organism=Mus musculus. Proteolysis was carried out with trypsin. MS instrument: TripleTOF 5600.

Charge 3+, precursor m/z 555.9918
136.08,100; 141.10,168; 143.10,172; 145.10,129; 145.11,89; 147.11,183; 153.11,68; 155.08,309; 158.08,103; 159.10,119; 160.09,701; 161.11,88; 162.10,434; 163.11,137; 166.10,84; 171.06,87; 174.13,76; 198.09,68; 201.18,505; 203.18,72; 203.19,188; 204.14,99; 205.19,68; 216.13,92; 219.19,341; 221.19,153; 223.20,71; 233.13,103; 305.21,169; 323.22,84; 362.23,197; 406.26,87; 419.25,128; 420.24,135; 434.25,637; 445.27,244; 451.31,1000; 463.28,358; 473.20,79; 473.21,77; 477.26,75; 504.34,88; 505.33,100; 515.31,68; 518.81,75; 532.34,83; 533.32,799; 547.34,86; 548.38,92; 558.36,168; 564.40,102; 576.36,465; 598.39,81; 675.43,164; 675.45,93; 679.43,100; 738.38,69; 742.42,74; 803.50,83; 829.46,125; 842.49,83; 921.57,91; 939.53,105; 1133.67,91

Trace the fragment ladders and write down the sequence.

Precursor m/z 555.9918, charge 3+, neutral mass 1664.954 Da.

In the y series, reading runs from the C-terminus and begins at water plus a proton (19.018):
y1 451.31: +432.29 = K(+304.21)
y2 564.40: +113.09 = L/I
y3 679.43: +115.03 = D
y4 842.49: +163.06 = Y
y5 939.53: +97.04 = P
Whole peptide (MH+) minus the last y ion: 726.43 = an unresolved gap

b series read N-terminus first; origin at a proton (1.007):
b1 434.25: +433.24 = E with the terminal +304.21
b2 533.32: +99.07 = V

From b 533.32, y 939.53 and the neutral mass: 194.12 = possibly P + P

Reading, N- to C-terminus: (itraq8)-EV[194.12 Da]PYDLK(itraq8) (unresolved stretches are given as masses). Mass does not tell L from I, so L stands for either.

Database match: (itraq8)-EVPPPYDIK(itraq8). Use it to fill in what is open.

194.12: PP, 194.106 by calculation
The peptide's calculated mass is 1664.960 Da.

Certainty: confident, 99%
Assigned peaks:
| m/z | ion |
|---|---|
| 136.08 | Imm-Y |
| 305.21 | intact tag |
| 406.26 | a1 |
| 434.25 | b1 |
| 451.31 | y1 |
| 505.33 | a2 |
| 515.31 | b2-18 |
| 518.81 | y6^2 |
| 533.32 | b2 |
| 564.40 | y2 |
| 679.43 | y3 |
| 842.49 | y4 |
| 939.53 | y5 |
| 1133.67 | y7 |